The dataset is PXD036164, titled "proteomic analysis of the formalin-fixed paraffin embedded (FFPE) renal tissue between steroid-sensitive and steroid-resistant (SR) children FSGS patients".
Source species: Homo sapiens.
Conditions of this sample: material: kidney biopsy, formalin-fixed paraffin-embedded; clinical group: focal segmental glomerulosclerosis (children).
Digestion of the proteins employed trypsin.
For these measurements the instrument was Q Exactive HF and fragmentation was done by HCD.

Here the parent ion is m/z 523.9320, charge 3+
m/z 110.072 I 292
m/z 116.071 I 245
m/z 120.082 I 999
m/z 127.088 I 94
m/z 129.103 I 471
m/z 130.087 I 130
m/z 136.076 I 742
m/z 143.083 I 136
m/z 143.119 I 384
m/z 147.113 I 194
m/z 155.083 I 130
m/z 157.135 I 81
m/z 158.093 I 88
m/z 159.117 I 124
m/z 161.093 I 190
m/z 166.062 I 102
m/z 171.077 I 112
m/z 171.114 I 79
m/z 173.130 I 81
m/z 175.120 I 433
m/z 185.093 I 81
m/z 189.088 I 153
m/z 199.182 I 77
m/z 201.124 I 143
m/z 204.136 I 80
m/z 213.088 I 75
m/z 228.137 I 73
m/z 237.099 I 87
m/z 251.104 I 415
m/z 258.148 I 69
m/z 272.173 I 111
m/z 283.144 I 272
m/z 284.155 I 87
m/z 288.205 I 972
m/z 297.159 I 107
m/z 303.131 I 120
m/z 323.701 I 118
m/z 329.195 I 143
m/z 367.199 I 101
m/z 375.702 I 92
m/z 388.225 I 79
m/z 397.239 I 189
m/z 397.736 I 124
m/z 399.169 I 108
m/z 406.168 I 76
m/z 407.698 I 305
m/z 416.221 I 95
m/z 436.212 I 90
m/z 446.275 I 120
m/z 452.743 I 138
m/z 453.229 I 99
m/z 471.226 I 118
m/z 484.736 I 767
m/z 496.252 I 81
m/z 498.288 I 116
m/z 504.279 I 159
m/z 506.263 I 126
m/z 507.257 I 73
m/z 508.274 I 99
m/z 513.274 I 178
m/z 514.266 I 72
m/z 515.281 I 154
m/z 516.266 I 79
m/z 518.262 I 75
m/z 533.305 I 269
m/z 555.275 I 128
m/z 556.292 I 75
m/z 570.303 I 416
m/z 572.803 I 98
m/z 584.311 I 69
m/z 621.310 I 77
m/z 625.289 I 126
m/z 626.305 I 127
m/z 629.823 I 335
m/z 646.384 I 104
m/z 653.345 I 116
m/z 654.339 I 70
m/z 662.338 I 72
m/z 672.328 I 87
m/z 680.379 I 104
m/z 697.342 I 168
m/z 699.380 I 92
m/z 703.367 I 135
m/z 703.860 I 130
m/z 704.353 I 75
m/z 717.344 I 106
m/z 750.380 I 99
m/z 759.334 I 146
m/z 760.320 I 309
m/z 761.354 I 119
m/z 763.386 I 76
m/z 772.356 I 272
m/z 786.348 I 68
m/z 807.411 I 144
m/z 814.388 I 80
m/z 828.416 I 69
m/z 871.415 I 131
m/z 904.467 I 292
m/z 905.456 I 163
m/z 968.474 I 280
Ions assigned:
y_1 +R 175.120
y_2 +P 272.173
y_3 +G 329.195
y_5 +PS 513.274
y_6 +G 570.303
y_7 +M[+15.9949] 717.344
y_8 +P 814.388
y_8^2+ 407.698
y_9 +G 871.415
y_9^2+ 436.212
y_10 +P 968.474
y_10^2+ 484.736
b_2 +ST 189.088
b_4 +GG 303.131
b_5 +I 416.221
b_8 +SVP 699.380
y_1-NH3 158.093
y_5-NH3 496.252
y_7-CH4SO 653.345
y_8-CH4SO^2+ 375.702
y_9-CH4SO 807.411
y_10-CH4SO 904.467
y_14-NH3^2+ 654.339
b_2-H2O 171.077
b_7-H2O 584.311
a_2 161.093
a_5 388.225
p-NH3^3+ 518.262
int. GGI 228.137
int. GIS 258.148
Assignment: STGGISVPGPM[+15.9949]GPSGPR
Match probability: 99%
Could also be: nothing close
PTMs: oxidation on M11 | Theoretical neutral mass: 1568.7617 Da | Observed mass: 1568.774 Da | Residues whose order the peaks leave open: S1-T2, S6-V7, P13-S14